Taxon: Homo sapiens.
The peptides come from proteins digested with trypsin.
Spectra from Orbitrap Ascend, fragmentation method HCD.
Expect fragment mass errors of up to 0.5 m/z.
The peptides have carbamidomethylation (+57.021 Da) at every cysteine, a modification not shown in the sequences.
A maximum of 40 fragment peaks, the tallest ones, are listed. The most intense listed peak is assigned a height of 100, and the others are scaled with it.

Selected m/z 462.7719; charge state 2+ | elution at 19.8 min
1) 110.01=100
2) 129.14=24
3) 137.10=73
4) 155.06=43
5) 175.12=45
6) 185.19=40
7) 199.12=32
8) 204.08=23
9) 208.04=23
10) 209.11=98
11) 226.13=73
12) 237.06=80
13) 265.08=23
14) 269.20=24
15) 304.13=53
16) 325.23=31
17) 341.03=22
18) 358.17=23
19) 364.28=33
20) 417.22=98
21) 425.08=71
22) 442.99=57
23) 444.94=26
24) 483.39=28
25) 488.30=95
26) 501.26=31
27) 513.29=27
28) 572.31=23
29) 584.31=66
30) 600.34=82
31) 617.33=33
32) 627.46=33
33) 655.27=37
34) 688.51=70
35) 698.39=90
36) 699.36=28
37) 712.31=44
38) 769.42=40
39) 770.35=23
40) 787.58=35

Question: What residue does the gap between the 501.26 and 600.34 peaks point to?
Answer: Gap 99.08: valine (V), residue mass 99.07.

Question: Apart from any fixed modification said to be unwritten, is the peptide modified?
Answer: Yes, report a heavy SILAC label on K8.

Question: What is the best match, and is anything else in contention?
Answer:
#1 HVTYVVAK(+8) (very high)

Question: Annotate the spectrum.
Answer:
y(1)-18 137.10
y(1) 155.06
y(2)-18 208.04
a(2) 209.11
y(2) 226.13
b(2) 237.06
y(3) 325.23
b(4)-18 483.39
b(4) 501.26
a(5) 572.31
b(5) 600.34
y(6) 688.51
y(7) 787.58

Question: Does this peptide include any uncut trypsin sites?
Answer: No.